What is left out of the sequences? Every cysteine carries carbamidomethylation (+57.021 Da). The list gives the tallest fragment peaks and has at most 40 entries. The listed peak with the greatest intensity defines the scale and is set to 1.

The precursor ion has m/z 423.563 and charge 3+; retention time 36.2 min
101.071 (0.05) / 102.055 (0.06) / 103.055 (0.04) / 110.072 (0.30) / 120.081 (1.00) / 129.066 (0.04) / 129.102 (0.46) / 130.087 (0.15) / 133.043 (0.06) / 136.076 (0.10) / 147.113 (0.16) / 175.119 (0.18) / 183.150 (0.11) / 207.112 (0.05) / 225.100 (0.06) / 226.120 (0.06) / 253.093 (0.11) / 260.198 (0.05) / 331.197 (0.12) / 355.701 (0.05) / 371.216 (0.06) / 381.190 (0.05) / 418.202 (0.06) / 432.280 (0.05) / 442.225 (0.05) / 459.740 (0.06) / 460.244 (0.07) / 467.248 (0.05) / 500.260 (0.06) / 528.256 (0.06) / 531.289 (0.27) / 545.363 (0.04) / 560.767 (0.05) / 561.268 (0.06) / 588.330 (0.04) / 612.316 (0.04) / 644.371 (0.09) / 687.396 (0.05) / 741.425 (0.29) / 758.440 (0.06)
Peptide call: FKDHPILNER [very strong, 99%]
Theoretical neutral mass: 1267.6673 Da
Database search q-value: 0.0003
Protein: Protein kinase domain-containing protein (DPMN_063241, A0A9D4CBB6)
Position in protein: 208-217
Precursor neutral mass: 1267.667 Da
What each peak is: y1 at 175.119; y3 at 418.202; y4 at 531.289; y5 at 644.371; y6 at 741.425; y6^2 at 371.216; b4 at 528.256; a4 at 500.260; internal DH-CO at 225.100; internal DH at 253.093; internal KDH at 381.190; imm(E) at 102.055; imm(H) at 110.072; imm(F) at 120.081

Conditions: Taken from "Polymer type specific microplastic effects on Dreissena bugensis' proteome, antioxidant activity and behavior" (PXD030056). Taxon: Dreissena rostriformis bugensis. Digestive gland lysed in urea/thiourea/CHAPS buffer, sonicated, reduced, alkylated and trypsin-digested in solution; nano-LC on PepMap C18 (50 cm) with 170 min gradient; Q Exactive HF-X data-dependent acquisition, top 15. Sample conditions: material: digestive gland. Digestion was done with trypsin. Instrument for these spectra: Q Exactive HF-X.